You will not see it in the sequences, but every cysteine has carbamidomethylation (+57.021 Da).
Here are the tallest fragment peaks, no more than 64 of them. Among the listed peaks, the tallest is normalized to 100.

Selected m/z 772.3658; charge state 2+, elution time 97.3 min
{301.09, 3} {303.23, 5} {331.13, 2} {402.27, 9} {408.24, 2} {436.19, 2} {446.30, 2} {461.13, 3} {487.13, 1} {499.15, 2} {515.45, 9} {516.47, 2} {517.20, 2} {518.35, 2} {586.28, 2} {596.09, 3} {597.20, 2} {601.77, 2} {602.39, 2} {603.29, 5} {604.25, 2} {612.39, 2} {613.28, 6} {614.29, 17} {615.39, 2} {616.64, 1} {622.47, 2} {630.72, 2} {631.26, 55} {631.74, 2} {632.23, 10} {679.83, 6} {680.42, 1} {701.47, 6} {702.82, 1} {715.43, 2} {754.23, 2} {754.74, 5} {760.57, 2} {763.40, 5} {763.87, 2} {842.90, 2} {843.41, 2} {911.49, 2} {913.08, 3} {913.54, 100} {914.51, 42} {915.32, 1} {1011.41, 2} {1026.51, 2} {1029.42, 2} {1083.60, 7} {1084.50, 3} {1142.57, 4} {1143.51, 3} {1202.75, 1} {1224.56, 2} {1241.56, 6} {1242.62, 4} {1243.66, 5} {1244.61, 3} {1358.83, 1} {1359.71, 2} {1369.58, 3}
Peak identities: 303.23: y2 +QR | 402.27: y3 +V | 515.45: y4 +L | 701.47: y5 +W | 913.54: y7 +PD | 1083.60: y9 +GL | 1243.66: y10 +C | 679.83: y11^2 +D | 301.09: b3 +NAD | 461.13: b4 +C | 631.26: b6 +GL | 1029.42: b9 +PDW | 1142.57: b10 +L | 1241.56: b11 +V | 1369.58: b12 +Q | 613.28: b6-H2O | 614.29: b6-NH3 | 603.29: a6 | 763.40: precursor-H2O^2 | 516.47: y4 isotope | 615.39: b6-NH3 isotope | 914.51: y7 isotope | 1084.50: y9 isotope | 1143.51: b10 isotope | 1242.62: b11 isotope | 1244.61: y10 isotope
Leading candidate: NADCGLPDWLVQR (99%)
Modifications: only the fixed ones
Molecular formula: C66H102N20O21S
Calculated monoisotopic mass: 1542.7249 Da
Precursor error: -5.1 ppm
Cleavages seen: 9 of 12
Source protein: BRK domain-containing protein (AB1Y20_013409, A0AB34IFQ7)
Residues: 878-890
Protein's organism: Prymnesium parvum
Measured neutral mass: 1542.717 Da

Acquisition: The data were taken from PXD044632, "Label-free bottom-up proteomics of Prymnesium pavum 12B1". Sample species: Prymnesium parvum. Digestion was done with trypsin. Fragment spectra were generated by CID and measured on Orbitrap Fusion. Fragments were measured at unit resolution, so match them within 0.5 m/z.